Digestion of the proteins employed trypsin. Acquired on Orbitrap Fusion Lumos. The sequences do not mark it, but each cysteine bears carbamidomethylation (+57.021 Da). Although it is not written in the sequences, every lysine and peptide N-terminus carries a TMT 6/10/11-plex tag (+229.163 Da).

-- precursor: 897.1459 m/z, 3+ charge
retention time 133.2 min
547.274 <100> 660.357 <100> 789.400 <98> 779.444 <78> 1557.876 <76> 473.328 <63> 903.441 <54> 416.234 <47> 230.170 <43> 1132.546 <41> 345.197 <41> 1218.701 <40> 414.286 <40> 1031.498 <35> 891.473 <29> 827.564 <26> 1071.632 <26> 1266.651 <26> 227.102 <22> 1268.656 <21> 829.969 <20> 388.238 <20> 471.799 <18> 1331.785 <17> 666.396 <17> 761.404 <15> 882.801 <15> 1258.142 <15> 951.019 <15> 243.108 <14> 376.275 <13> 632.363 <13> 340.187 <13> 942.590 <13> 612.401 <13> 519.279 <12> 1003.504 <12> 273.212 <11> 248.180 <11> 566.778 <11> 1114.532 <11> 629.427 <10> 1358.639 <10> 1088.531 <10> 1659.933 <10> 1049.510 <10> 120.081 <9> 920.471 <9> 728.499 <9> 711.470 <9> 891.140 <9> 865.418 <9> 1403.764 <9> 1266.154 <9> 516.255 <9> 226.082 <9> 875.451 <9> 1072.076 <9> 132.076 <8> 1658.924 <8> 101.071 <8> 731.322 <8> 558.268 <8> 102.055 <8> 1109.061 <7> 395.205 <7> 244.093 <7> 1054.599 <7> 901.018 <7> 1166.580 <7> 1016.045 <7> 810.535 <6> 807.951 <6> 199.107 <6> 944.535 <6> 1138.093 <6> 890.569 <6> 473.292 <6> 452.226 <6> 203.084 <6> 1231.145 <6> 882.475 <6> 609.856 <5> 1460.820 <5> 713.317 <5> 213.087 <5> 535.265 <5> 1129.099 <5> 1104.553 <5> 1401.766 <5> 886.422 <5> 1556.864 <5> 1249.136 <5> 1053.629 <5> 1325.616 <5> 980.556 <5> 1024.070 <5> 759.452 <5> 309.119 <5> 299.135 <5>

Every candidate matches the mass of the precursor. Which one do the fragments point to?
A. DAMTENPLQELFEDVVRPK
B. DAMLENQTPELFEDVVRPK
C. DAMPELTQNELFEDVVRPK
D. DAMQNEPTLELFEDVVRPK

B fits best.

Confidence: secure, 99%
What each peak is: Q immonium = 101.071; E immonium = 102.055; F immonium = 120.081; internal-TP = 199.107; internal-AM = 203.084; internal-EN-H2O = 226.082; internal-PE = 227.102; cleaved tag = 230.170; internal-NQ = 243.108; internal-EN = 244.093; internal-PEL = 340.187; b1 = 345.197; y1 = 376.275; a2 = 388.238; y5 2+ = 414.286; b2 = 416.234; y6 2+ = 471.799; y2 = 473.328; a3 = 519.279; b3 = 547.274; y8 2+ = 609.856; y3-NH3 = 612.401; y3 = 629.427; a4 = 632.363; b4 = 660.357; y9 2+ = 666.396; y4-NH3 = 711.470; y4 = 728.499; internal-PELFED = 731.322; a5 = 761.404; y11 2+ = 779.444; b5 = 789.400; y5-NH3 = 810.535; y5 = 827.564; y12 2+ = 829.969; a6 = 875.451; b6-NH3 = 886.422; precursor-H2O 3+ = 891.140; precursor-NH3 3+ = 891.473; b6 = 903.441; y6 = 942.590; y14 2+ = 951.019; a7 = 1003.504; b7 = 1031.498; y7-H2O = 1053.629; y7-NH3 = 1054.599; y7 = 1071.632; y16 2+ = 1072.076; a8 = 1104.553; b17 2+ = 1109.061; b8-H2O = 1114.532; b8 = 1132.546; y8 = 1218.701; y9 = 1331.785; b10 = 1358.639; y10 = 1460.820; y11 = 1557.876; y12 = 1658.924; y12 isotope = 1659.933